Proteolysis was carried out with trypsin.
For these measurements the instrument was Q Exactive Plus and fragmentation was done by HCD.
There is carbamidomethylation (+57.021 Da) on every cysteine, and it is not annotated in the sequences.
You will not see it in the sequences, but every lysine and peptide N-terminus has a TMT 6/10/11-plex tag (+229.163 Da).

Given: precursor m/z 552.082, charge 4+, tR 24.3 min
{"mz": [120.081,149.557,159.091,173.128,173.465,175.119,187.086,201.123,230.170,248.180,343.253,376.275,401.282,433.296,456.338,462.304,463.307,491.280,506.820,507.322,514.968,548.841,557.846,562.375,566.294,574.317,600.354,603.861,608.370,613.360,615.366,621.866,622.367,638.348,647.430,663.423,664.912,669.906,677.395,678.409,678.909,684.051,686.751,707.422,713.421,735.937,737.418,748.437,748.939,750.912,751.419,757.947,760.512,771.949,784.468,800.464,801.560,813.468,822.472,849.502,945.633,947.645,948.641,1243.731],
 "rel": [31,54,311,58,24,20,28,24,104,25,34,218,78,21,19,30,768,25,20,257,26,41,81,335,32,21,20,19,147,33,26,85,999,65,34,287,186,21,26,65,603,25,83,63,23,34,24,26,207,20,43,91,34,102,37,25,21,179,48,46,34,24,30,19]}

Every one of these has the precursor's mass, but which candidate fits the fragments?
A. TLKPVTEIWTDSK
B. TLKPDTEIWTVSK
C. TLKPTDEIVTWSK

Candidate B.

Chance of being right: 99%
Assignments:
376.275,y1
463.307,y2
562.375,y3
663.423,y4
849.502,y5
801.560,b3
401.282,b3 2+
507.322,b5 2+
557.846,b6 2+
1243.731,b7
622.367,b7 2+
678.909,b8 2+
771.949,b9 2+
822.472,b10 2+
548.841,b6-H2O 2+
613.360,b7-H2O 2+
669.906,b8-H2O 2+
813.468,b10-H2O 2+
173.128,internal-TV-CO
201.123,internal-TV
159.091,imm W
230.170,cleaved tag